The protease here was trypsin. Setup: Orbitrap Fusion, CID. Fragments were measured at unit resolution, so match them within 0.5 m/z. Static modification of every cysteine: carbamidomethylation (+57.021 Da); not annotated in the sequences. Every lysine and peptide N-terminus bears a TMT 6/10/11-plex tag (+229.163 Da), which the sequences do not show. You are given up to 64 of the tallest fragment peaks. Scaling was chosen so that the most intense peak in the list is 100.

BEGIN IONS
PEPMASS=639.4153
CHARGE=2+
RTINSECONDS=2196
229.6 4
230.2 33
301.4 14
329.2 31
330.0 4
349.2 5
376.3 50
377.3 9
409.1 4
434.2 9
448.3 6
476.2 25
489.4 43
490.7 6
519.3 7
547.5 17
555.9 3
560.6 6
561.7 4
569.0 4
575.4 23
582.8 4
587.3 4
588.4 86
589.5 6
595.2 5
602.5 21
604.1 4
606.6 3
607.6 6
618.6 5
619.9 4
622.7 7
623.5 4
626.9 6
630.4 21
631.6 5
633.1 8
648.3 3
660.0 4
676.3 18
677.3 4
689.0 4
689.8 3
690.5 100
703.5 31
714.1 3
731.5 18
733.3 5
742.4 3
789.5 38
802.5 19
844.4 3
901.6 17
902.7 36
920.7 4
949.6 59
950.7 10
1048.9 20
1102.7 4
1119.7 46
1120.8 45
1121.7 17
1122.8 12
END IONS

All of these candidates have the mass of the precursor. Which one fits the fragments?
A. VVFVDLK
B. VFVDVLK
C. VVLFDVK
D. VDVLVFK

The answer is B, VFVDVLK. Counting the matched b and y ions gives 9 for A, 12 for B, 4 for C and 5 for D.

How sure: 98%
Peak assignments: 301.4: a1, 329.2: b1, 376.3: y1, 377.3: y1 isotope, 448.3: a2, 476.2: b2, 489.4: y2, 547.5: a3, 575.4: b3, 588.4: y3, 589.5: y3 isotope, 630.4: p-H2O++, 690.5: b4, 703.5: y4, 789.5: b5, 802.5: y5, 902.7: b6, 949.6: y6, 950.7: y6 isotope